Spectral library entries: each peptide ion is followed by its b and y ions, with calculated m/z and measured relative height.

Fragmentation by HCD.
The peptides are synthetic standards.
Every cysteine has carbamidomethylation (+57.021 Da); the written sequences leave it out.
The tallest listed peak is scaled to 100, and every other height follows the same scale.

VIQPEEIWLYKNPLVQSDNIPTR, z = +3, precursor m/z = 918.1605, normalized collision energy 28
175.12/3% = y1
213.16/31% = b2
341.22/32% = b3
373.22/24% = y3
486.30/3% = y4
600.35/14% = y5
620.34/10% = y11^2
696.36/1% = b6
715.37/4% = y6
741.41/6% = y13^2
802.41/21% = y7
805.93/1% = b13^2
809.44/3% = b7
822.94/8% = y14^2
879.48/7% = y15^2
930.46/36% = y8
972.52/18% = y16^2
995.52/1% = b8
1029.06/6% = y17^2
1029.53/29% = y9
1093.58/4% = y18^2
1142.62/3% = y10
1158.11/4% = y19^2
1206.63/100% = y20^2
1239.67/29% = y11
1270.66/8% = y21^2
1271.67/8% = b10
1353.71/17% = y12
1481.81/6% = y13
1513.80/1% = b12
1644.87/6% = y14
1757.95/3% = y15

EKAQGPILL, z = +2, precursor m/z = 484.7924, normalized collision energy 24
132.10/71% = y1
245.19/82% = y2
258.14/3% = b2
306.16/2% = b6^2
329.18/4% = b3
362.70/13% = b7^2
419.25/27% = b8^2
455.32/5% = y4
457.24/15% = b4
512.34/20% = y5
514.26/3% = b5
611.31/1% = b6
640.40/3% = y6
711.44/9% = y7
724.40/100% = b7
837.48/65% = b8
839.53/2% = y8

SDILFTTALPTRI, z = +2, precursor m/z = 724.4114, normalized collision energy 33
203.07/12% = b2
288.20/2% = y2
316.15/96% = b3
389.25/2% = y3
429.23/24% = b4
486.30/87% = y4
576.30/7% = b5
599.39/38% = y5
670.42/38% = y6
677.35/3% = b6
771.47/48% = y7
849.44/2% = b8
872.52/100% = y8
1019.59/95% = y9
1132.67/28% = y10
1245.76/1% = y11

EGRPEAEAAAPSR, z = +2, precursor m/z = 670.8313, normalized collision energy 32
175.12/36% = y1
343.17/74% = b3
359.20/13% = y3
499.75/30% = y10^2
569.27/18% = b5
572.32/37% = y6
606.31/100% = y12^2
640.30/9% = b6
701.36/13% = y7
769.35/10% = b7
772.39/27% = y8
840.38/8% = b8
911.42/14% = b9
982.46/56% = b10
998.49/91% = y10
1166.54/18% = b12

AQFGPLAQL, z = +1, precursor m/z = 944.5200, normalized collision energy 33
200.10/92% = b2
260.16/42% = y2
331.20/21% = y3
404.19/18% = b4
541.33/100% = y5
598.36/44% = y6
614.33/56% = b6
685.37/39% = b7
745.42/24% = y7
813.43/15% = b8

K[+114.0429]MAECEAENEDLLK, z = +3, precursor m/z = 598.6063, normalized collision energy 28
147.11/23% = y1
260.20/18% = y2
287.64/3% = b4^2
366.20/3% = y6^2
367.65/12% = b5^2
373.28/12% = y3
374.19/19% = b2
430.72/2% = y7^2
432.17/21% = b6^2
445.22/17% = b3
466.24/7% = y8^2
467.69/9% = b7^2
488.31/19% = y4
532.21/3% = b8^2
574.27/51% = b4
610.78/4% = y10^2
617.35/23% = y5
653.76/1% = b10^2
711.27/4% = b11^2
731.39/93% = y6
734.30/47% = b5
860.44/100% = y7
863.34/65% = b6
931.47/66% = y8
934.38/25% = b7
1060.52/10% = y9
1063.42/6% = b8
1220.55/1% = y10
1421.53/1% = b11

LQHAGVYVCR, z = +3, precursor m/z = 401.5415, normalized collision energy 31
175.12/21% = y1
217.61/4% = y3^2
242.15/2% = b2
254.14/2% = b5^2
299.14/7% = y4^2
335.15/73% = y2
379.21/15% = b3
434.22/100% = y3
450.25/5% = b4
481.24/4% = y8^2
507.27/31% = b5
597.28/81% = y4
606.34/30% = b6
696.35/4% = y5
753.37/13% = y6
769.40/6% = b7
824.41/16% = y7